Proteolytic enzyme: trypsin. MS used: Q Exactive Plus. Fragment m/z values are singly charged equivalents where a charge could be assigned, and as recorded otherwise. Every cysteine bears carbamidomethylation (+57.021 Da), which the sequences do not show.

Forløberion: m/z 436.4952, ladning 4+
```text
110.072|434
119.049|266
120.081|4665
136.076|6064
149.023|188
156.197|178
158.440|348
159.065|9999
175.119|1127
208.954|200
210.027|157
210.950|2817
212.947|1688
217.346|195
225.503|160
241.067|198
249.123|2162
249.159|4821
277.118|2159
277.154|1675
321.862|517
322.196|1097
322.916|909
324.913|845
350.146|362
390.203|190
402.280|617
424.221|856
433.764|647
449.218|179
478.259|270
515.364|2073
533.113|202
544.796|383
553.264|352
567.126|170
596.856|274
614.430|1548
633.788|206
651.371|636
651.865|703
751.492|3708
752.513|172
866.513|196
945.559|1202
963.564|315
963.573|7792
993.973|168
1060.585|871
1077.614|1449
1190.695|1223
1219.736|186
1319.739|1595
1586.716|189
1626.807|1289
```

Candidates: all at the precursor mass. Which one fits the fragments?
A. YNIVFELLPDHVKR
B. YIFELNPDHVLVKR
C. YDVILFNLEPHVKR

Answer: B
b and y ions that find a matching peak: 2 for A, 15 for B and 2 for C.

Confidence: very strong, 99%
Explained peaks: 110.072 -> imm(H); 120.081 -> imm(F); 136.076 -> imm(Y); 175.119 -> y1; 249.123 -> internal-FE-CO; 249.159 -> a2; 277.118 -> internal-FE; 277.154 -> b2; 321.862 -> y8^3; 350.146 -> internal-PDH; 390.203 -> internal-IFE; 402.280 -> y3; 424.221 -> b3; 433.764 -> y7^2; 515.364 -> y4; 553.264 -> b4; 614.430 -> y5; 651.371 -> y11-H2O^2; 651.865 -> y11-NH3^2; 751.492 -> y6; 866.513 -> y7; 945.559 -> y8-H2O; 963.573 -> y8; 1060.585 -> y9-NH3; 1077.614 -> y9; 1190.695 -> y10; 1319.739 -> y11